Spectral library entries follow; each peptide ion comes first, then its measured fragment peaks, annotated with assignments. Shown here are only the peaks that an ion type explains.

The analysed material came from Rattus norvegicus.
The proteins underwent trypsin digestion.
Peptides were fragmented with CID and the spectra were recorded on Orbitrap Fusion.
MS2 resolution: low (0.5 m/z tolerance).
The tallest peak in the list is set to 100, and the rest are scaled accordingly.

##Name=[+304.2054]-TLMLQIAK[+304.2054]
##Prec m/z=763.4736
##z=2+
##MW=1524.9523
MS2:
451.32=40.52 y1
519.45=21.08 b2
522.36=35.08 y2
635.37=16.84 y3
650.49=48.76 b3
754.98=100.00 prec-H2O²⁺
876.58=29.43 y5
877.57=12.59 y5 13C
891.59=34.28 b5
892.59=23.66 b5 13C
1004.71=38.66 b6
1007.67=34.15 y6
1008.53=20.60 y6 13C
1075.67=38.19 b7
1076.74=25.25 b7 13C
1120.71=33.62 y7
1121.70=17.37 y7 13C
//
Match confidence: confident

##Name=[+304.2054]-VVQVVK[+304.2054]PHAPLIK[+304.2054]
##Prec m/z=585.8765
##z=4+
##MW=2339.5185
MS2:
387.81=42.85 y4²⁺
404.31=17.20 b1
451.34=31.62 y1
523.03=100.00 b9³⁺
540.40=28.56 y7²⁺
564.47=52.34 y2
631.49=86.52 b3 or b6²⁺
677.45=17.76 y3
679.79=34.69 b7²⁺
748.49=20.45 b8²⁺
756.53=19.97 y8²⁺ or y4-H2O
774.58=71.39 y4
775.54=29.27 y4 13C
783.97=58.74 b9²⁺
806.06=11.95 y9²⁺
845.62=10.46 y5
855.60=9.46 y10²⁺
//
Match confidence: confident

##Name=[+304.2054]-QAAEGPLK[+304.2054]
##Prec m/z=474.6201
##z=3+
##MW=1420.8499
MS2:
331.26=100.00 y3²⁺
352.69=20.51 b4²⁺
359.79=76.14 y4²⁺
381.24=56.93 b5²⁺
424.27=42.95 y5²⁺
429.76=26.28 b6²⁺
433.26=21.37 b1
451.33=68.39 y1
452.27=18.83 y1 13C
459.79=14.40 y6²⁺
468.90=14.44 prec-H2O³⁺
504.28=15.03 b2
575.36=25.48 b3
661.47=53.38 y3
662.45=16.13 y3 13C
704.40=45.07 b4
705.48=14.92 b4 13C
718.50=16.48 y4
761.41=57.89 b5
762.40=19.78 b5 13C
//
Match confidence: confident

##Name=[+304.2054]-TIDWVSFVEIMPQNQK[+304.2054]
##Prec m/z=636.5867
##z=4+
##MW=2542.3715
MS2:
451.31=20.87 y1
459.79=100.00 y5²⁺
525.33=40.84 y6²⁺
581.87=28.42 y7²⁺
626.86=53.61 b8²⁺
646.38=19.17 y8²⁺
691.40=29.49 b9²⁺
695.89=37.62 y9²⁺
747.96=33.81 b10²⁺
812.92=33.69 y11²⁺
820.57=10.52 b4
918.61=10.80 y5
919.54=19.25 b5
920.62=6.34 b5 13C
988.59=10.61 b6-H2O
//
Match confidence: confident